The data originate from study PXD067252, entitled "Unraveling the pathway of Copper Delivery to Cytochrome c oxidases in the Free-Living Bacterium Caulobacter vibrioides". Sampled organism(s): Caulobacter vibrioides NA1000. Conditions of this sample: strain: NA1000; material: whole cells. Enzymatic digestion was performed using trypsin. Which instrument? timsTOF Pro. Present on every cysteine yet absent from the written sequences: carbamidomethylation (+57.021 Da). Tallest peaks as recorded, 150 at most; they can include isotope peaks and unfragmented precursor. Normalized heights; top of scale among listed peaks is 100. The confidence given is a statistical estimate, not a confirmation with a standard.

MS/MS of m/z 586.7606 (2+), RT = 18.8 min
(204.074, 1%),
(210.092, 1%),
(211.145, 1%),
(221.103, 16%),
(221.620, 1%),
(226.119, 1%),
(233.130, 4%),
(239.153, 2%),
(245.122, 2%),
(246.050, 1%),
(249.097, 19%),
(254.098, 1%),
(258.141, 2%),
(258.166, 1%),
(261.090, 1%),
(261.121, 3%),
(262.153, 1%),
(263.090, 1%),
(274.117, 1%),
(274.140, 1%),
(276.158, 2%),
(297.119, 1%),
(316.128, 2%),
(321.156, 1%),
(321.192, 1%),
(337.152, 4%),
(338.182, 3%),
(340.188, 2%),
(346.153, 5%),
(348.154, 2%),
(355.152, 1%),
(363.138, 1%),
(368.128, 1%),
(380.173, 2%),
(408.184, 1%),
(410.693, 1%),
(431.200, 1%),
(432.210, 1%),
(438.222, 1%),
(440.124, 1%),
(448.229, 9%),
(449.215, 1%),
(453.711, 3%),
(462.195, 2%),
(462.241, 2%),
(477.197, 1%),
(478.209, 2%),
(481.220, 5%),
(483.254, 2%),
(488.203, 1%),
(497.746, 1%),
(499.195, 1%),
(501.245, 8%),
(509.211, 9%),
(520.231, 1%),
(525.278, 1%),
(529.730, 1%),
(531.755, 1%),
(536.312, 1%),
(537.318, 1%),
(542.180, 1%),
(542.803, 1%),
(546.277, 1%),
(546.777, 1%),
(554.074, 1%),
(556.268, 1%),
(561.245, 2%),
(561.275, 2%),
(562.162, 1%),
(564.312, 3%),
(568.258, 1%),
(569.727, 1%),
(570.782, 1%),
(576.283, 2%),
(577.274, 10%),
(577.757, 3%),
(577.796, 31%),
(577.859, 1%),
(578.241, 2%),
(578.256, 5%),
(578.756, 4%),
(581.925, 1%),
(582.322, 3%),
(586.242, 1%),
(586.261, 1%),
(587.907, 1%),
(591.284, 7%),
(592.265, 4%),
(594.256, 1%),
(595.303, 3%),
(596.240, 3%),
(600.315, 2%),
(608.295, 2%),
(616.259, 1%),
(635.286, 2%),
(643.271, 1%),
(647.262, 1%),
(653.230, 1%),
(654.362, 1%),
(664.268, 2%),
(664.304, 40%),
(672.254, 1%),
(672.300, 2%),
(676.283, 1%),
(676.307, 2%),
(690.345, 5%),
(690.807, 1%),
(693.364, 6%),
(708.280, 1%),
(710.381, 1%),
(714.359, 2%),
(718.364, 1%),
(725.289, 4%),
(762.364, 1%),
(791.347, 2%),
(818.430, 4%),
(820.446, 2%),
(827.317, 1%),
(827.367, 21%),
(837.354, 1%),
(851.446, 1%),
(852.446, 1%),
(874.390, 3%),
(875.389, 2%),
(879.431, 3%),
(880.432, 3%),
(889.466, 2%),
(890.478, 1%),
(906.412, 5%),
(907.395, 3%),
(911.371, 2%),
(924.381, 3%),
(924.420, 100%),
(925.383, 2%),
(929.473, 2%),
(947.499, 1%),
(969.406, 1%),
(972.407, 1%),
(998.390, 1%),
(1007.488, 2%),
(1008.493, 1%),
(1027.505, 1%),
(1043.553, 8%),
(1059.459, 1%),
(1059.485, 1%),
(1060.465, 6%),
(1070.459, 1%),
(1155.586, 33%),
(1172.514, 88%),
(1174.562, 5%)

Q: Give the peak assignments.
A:
a2 221.103
internal PY-CO 233.130
y2-NH3 245.122
b2 249.097
internal PY 261.121
y2 262.153
internal WS 274.117
internal EW 316.128
b3 346.153
internal PYS 348.154
y3-NH3 431.200
y3 448.229
y7-H2O(2+) 453.711
internal PYSE 477.197
a4 481.220
b4 509.211
y4 577.274
parent-H2O(2+) 577.757
parent-NH3(2+) 578.241
b5 596.240
y5 664.304
b6 725.289
y6 827.367
y7-H2O 906.412
y7-NH3 907.395
b7 911.371
y7 924.420
b8 998.390
parent 1172.514

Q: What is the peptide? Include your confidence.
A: [Gln->pyro-Glu]-QHPYSEWSR
Match probability: 99%
Likely interfering peptide: EPQKVEWEK (2+, m/z 586.80): b4 483.254, b5 582.322, y5 690.345, y8 1043.553